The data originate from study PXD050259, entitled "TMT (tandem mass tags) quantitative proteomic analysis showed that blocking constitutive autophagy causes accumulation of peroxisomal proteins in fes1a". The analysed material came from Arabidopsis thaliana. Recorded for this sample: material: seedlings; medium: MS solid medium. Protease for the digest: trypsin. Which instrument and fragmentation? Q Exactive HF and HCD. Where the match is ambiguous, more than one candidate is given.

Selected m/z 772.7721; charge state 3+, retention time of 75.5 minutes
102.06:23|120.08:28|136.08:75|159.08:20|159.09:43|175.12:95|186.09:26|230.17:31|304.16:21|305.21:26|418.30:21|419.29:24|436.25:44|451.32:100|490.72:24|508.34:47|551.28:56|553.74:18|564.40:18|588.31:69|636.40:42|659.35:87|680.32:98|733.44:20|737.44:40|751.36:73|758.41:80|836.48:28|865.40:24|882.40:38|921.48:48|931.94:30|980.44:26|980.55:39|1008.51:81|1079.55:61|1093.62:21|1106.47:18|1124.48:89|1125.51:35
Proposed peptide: [TMTpro]-IDGFVSGIGTGGTITGAGK[TMTpro] 0.90
Modified residues: a TMTpro tag on the N-terminus and a TMTpro tag on K19
Elemental formula: C90[13C]14H172N22[15N]4O32
Calculated mass: 2315.2982 Da
Explained intensity: 21%
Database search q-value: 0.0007
Precursor neutral mass: 2315.294 Da
Stretches of unproven order: D2-V5, S6-I8, G9-I14, G16-A17
Interpreted peaks:
451.32 → y1
508.34 → y2
636.40 → y4
737.44 → y5
418.30 → b1
836.48 → b5
1093.62 → b8
186.09 → GAG internal
120.08 → imm(F)
305.21 → cleaved tag